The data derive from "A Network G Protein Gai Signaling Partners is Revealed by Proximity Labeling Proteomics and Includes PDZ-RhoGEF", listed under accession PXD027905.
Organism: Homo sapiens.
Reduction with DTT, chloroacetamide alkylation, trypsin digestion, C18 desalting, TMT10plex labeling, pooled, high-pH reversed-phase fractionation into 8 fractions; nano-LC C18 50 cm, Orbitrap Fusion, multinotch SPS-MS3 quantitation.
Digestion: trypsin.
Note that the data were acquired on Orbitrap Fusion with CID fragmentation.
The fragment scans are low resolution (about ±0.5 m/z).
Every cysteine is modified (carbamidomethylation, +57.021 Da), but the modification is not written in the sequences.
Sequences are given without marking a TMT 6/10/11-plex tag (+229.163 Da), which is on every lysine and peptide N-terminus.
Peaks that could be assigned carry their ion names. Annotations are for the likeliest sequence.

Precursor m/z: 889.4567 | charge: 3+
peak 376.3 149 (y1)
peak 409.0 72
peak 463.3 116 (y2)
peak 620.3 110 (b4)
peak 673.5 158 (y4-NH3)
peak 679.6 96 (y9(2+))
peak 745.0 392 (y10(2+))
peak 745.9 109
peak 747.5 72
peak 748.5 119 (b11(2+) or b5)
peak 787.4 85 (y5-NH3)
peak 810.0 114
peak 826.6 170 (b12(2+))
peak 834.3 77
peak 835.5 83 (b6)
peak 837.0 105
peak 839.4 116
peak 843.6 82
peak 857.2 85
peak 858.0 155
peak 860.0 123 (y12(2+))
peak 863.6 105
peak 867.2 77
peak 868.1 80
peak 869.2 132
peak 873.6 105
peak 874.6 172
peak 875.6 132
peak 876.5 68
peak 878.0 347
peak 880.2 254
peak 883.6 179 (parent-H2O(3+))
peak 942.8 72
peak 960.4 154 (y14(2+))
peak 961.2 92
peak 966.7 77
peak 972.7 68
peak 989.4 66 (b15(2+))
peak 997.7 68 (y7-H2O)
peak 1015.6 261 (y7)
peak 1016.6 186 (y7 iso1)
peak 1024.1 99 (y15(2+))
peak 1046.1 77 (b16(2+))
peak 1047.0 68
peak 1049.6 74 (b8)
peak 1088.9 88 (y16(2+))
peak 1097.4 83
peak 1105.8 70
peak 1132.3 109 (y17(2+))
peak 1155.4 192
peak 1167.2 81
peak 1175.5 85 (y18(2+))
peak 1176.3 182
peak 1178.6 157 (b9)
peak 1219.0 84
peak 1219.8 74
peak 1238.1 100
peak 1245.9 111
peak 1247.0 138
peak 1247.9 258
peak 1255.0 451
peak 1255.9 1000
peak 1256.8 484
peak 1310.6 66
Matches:
- SSSEQSLTEMWRPNNNLSK: very high, 99%
Modified residues: only the fixed ones | Formula: C107[13C]8H186N30[15N]2O38S | Explained intensity: 34% | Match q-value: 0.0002 | Source protein: Probable JmjC domain-containing histone demethylation protein 2C (JMJD1C, Q15652) | Protein positions: 1266-1284 | Organism: Homo sapiens | Residues the ladder does not order: W11-R12, P13-N15